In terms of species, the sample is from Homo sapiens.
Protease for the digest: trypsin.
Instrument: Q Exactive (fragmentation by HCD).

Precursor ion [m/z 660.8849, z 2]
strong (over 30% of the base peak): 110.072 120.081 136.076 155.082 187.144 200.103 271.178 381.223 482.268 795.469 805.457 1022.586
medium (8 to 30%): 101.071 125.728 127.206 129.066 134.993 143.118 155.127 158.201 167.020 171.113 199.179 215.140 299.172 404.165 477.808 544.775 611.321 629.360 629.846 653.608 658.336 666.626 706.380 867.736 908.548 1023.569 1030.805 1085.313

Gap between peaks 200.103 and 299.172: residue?
For a gap of 99.069, the match is valine (V), with residue mass 99.068.

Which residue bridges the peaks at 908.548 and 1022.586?
For a gap of 114.038, the match is asparagine (N), with residue mass 114.043.

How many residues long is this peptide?
13 residues.

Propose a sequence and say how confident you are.
GAAVNLTLVTPEK[+8.0142]
How sure: 0.99

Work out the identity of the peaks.
155.127: y1
381.223: y3
482.268: y4
795.469: y7
908.548: y8
1022.586: y9
129.066: b2
200.103: b3
299.172: b4
101.071: a2
271.178: a4

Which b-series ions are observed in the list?
b2, b3 and b4.

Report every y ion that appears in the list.
y1, y3, y4, y7, y8 and y9.